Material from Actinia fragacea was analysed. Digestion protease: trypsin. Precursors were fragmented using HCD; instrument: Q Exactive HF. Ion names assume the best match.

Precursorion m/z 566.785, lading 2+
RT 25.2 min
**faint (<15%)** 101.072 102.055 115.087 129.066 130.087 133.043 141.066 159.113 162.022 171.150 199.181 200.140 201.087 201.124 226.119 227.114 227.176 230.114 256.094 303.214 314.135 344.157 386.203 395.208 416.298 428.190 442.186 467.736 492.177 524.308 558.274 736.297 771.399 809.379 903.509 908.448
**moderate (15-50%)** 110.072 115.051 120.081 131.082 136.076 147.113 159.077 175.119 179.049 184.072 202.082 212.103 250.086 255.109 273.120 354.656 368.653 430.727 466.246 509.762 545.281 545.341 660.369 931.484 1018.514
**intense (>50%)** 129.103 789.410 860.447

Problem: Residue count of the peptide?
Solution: A total of 10 residues.

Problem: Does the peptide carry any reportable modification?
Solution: Yes. Reportable: carbamylation on the N-terminus.

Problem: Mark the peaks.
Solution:
- 175.119: y(1)
- 303.214: y(2)
- 416.298: y(3)
- 545.341: y(4)
- 660.369: y(5)
- 789.410: y(6)
- 395.208: y(6)²⁺
- 860.447: y(7)
- 430.727: y(7)²⁺
- 931.484: y(8)
- 466.246: y(8)²⁺
- 1018.514: y(9)
- 509.762: y(9)²⁺
- 115.051: b(1)
- 202.082: b(2)
- 273.120: b(3)
- 344.157: b(4)
- 771.399: y(6)-H2O
- 386.203: y(6)-H2O²⁺
- 184.072: b(2)-H2O
- 255.109: b(3)-H2O
- 558.274: precursor-NH3²⁺
- 131.082: internal-SA-CO
- 141.066: internal-SA-H2O
- 159.077: internal-SA
- 201.087: internal-AE
- 212.103: internal-SAA-H2O
- 230.114: internal-SAA
- 102.055: imm. E

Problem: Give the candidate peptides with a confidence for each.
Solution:
1. [Carbamyl]-ASAAEDELKR - probable, 90%

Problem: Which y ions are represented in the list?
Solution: y1, y2, y3, y4, y5, y6, y7, y8 and y9.